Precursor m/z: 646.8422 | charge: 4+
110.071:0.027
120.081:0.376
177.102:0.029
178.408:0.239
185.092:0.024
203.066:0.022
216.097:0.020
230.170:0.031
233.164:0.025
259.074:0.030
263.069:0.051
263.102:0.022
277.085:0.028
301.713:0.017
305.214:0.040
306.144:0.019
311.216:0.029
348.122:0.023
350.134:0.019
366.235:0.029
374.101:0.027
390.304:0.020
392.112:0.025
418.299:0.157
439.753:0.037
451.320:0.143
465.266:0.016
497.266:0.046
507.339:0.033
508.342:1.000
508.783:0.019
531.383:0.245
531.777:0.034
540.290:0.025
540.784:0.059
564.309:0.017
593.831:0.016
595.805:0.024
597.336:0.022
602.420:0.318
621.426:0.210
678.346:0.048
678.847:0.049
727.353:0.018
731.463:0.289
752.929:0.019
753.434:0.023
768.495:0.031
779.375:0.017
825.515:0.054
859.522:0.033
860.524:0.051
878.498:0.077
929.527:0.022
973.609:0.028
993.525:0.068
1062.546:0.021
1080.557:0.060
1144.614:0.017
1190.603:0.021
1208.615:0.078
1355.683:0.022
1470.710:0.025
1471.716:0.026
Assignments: 451.320 = y(1) +K(+304.21), 508.342 = y(2) +G, 621.426 = y(3) +L, 311.216 = y(3) 2+, 768.495 = y(4) +F, 825.515 = y(5) +G, 418.299 = b(1) +(+304.21)-L, 531.383 = b(2) +L, 602.420 = b(3) +A, 731.463 = b(4) +E, 878.498 = b(5) +M(+15.99), 993.525 = b(6) +D, 1080.557 = b(7) +S, 1208.615 = b(8) +Q, 1355.683 = b(9) +F, 1470.710 = b(10) +D, 929.527 = b(6)-CH4SO, 1062.546 = b(7)-H2O, 1144.614 = b(8)-CH4SO, 1190.603 = b(8)-H2O, 390.304 = a(1), 203.066 = int DS, 216.097 = int SQ, 259.074 = int EM(+15.99)-H2O, 263.069 = int M(+15.99)D, 263.102 = int FD, 277.085 = int EM(+15.99), 306.144 = int TGF, 348.122 = int AEM(+15.99), 350.134 = int FDS, 374.101 = int EM(+15.99)D-H2O, 392.112 = int EM(+15.99)D, 120.081 = imm F, 305.214 = intact tag, 1471.716 = b(10) iso1
Peptide candidates:
1. (+304.21)-LLAEM(+15.99)DSQFDSTTGFLGK(+304.21)	almost certain
Calculated mass: 2583.3388 Da | Explained intensity: 77% | Cleavages seen: 15 of 17 | Source protein: BET1 homolog (BET1, O15155) | Species: Homo sapiens | Neutral mass: 2583.340 Da | Residues the ladder does not order: S11-T13

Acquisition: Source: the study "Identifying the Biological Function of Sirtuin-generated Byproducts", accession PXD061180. Sample origin: Homo sapiens. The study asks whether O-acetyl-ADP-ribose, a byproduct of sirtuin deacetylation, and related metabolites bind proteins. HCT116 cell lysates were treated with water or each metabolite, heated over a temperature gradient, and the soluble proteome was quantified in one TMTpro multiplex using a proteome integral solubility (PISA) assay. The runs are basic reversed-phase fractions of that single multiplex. The enzyme used for digestion was trypsin. Note that the data were acquired on Orbitrap Fusion Lumos with HCD fragmentation.